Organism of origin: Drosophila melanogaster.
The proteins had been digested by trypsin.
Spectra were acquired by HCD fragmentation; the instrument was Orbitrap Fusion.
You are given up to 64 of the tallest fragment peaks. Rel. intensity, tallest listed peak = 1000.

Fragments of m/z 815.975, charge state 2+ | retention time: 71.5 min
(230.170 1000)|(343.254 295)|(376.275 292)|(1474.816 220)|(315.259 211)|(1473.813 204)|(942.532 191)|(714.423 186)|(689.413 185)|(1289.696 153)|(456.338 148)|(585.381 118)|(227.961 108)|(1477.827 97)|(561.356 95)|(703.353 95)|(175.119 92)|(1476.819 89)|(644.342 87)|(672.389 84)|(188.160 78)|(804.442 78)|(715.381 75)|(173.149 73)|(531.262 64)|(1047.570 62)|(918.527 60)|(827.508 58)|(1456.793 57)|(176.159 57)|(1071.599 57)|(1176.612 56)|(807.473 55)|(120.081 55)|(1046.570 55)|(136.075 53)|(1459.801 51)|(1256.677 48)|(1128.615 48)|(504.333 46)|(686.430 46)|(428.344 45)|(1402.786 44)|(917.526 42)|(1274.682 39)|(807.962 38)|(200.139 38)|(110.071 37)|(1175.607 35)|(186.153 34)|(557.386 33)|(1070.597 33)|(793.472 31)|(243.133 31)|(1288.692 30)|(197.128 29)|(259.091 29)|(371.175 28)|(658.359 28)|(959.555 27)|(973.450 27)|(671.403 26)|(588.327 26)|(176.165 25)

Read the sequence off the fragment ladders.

For precursor m/z 815.975 and charge 2+: neutral mass 1629.935 Da.

The y ladder begins at 19.018 (water plus a proton) and is read from the C-terminus:
y1 376.275: +357.257 = K(+229.16)
y2 504.333: +128.058 = Q
y3 561.356: +57.023 = G
y4 689.413: +128.057 = Q
y5 804.442: +115.029 = D
y6 917.526: +113.084 = L/I
y7 1046.570: +129.044 = E
y8 1175.607: +129.037 = E
y9 1288.692: +113.085 = L/I
Between the last y ion and the whole peptide (MH+): 342.25 = L/I with the terminal +229.16

Start at 1.007 (a proton) and follow the b series from the N-terminus:
b1 343.254: +342.247 = L/I with the terminal +229.16
b2 456.338: +113.084 = L/I
b3 585.381: +129.043 = E
b4 714.423: +129.042 = E
b5 827.508: +113.085 = L/I
b6 942.532: +115.024 = D
b7 1070.597: +128.065 = Q
Gap between the last b ion and the whole peptide (MH+, less water): 542.34 = a gap that this step does not resolve

The matched sequence, [TMT6plex]-LLEELDQGQK[TMT6plex], has a theoretical mass of 1629.934 Da. The steps do not tell L from I, so the letters chosen there are not shown by the ladders.

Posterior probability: 0.99
Fragment matches: 376.275 (y1) | 504.333 (y2) | 561.356 (y3) | 689.413 (y4) | 804.442 (y5) | 917.526 (y6) | 1046.570 (y7) | 1175.607 (y8) | 1288.692 (y9) | 343.254 (b1) | 456.338 (b2) | 585.381 (b3) | 714.423 (b4) | 827.508 (b5) | 942.532 (b6) | 1070.597 (b7) | 671.403 (y4-H2O) | 672.389 (y4-NH3) | 315.259 (a1) | 428.344 (a2) | 557.386 (a3) | 686.430 (a4) | 230.170 (intact tag) | 1047.570 (y7 M+1)